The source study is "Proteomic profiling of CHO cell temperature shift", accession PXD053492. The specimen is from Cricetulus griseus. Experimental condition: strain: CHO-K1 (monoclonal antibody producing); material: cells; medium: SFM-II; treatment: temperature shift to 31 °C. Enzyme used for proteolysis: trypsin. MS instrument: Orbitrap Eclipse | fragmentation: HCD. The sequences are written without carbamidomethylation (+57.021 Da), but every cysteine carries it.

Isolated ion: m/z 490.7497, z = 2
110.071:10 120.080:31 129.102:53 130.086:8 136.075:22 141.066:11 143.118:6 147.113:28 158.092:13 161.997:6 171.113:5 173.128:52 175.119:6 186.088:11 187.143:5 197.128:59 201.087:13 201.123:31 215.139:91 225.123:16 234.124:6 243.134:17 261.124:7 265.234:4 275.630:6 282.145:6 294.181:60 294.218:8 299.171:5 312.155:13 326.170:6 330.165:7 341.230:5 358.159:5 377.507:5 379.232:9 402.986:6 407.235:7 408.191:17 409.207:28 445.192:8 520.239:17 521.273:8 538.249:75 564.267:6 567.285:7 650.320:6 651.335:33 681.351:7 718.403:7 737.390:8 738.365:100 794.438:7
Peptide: ELSLEDFK 0.99
Modifications: none; Monoisotopic mass: 979.4862 Da; Precursor error: -1.4 ppm; Intensity explained: 68%; Cleavages seen: 6 of 7; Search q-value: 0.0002; From protein: Thioredoxin-dependent peroxide reductase, mitochondrial (Prdx3, G3H7R4); Organism: Cricetulus griseus; Measured neutral mass: 979.485 Da; Order not shown by the fragments: E1-L2
Peak annotations:
120.080 → imm F
129.102 → y(1)-H2O
130.086 → y(1)-NH3
147.113 → y(1)
173.128 → internal LS-CO
201.123 → internal LS
215.139 → a(2)
225.123 → b(2)-H2O
243.134 → b(2)
294.181 → y(2)
312.155 → b(3)-H2O
326.170 → y(5)^2
330.165 → b(3)
358.159 → internal LED
409.207 → y(3)
445.192 → internal SLED
520.239 → y(4)-H2O
538.249 → y(4)
651.335 → y(5)
738.365 → y(6)